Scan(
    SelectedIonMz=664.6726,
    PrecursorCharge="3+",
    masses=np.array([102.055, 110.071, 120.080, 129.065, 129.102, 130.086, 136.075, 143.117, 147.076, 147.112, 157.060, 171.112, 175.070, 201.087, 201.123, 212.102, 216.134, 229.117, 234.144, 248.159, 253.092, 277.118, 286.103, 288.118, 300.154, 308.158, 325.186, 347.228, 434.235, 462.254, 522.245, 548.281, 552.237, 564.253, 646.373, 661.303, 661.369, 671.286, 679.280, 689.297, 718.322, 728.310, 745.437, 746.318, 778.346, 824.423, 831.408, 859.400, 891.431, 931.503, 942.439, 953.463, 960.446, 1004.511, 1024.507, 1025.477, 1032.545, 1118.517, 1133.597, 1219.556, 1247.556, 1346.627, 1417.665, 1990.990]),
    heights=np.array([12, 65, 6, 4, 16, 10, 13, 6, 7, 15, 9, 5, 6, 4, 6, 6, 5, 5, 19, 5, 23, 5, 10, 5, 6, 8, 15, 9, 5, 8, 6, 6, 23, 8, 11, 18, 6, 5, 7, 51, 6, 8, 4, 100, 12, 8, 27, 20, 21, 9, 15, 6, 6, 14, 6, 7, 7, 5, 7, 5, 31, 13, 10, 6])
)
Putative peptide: HDLADHGITTGEVAIDISK
Match confidence: secure
Alternative assignments: none close
Modified residues: none; Precursor error: -0.0 ppm; Share of listed intensity explained: 74%; Precursor neutral mass: 1990.996 Da
Matched peaks:
y1 147.112
y2 234.144
y3 347.228
y4 462.254
y6 646.373
y7 745.437
y9 931.503
y10 1032.545
y11 1133.597
b2 253.092
b5 552.237
b6 689.297
b7 746.318
b8 859.400
b9 960.446
b11 1118.517
b12 1247.556
b13 1346.627
b14 1417.665
y1-H2O 129.102
y1-NH3 130.086
y2-H2O 216.134
b6-H2O 671.286
b7-H2O 728.310
b9-H2O 942.439
b10-H2O++ 522.245
a6 661.303
a7 718.322
a8 831.408
a12 1219.556
GI-CO internal 143.117
GI internal 171.112
IS internal 201.123
DL internal 229.117
TGE internal 288.118
DLA internal 300.154
imm(E) 102.055
imm(H) 110.071

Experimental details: The digest was prepared with trypsin. For these measurements the instrument was Q Exactive. The software merged each recognised isotope cluster into one peak at charge 1.